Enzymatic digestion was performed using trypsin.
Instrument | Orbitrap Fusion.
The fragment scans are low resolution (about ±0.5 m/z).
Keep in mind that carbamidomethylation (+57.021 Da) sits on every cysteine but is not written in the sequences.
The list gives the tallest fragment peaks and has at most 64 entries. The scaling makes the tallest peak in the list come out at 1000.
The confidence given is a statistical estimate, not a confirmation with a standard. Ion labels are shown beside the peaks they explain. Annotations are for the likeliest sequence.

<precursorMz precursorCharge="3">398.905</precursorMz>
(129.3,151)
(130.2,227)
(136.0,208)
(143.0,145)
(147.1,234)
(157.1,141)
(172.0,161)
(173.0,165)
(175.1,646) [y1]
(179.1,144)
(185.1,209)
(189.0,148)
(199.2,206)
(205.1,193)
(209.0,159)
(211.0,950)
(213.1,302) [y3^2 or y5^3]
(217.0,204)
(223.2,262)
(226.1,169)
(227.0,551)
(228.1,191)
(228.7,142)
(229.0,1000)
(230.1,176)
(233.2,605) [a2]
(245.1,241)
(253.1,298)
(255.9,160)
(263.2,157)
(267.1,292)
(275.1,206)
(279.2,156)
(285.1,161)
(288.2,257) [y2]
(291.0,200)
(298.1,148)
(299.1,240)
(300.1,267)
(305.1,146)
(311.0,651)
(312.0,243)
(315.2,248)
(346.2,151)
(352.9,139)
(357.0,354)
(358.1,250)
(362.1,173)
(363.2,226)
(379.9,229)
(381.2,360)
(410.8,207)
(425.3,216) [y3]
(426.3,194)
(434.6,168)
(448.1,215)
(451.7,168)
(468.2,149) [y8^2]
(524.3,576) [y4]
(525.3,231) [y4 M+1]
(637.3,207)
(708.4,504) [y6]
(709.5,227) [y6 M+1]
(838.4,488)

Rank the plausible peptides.
LFPEALVHLR (confidence 0.99)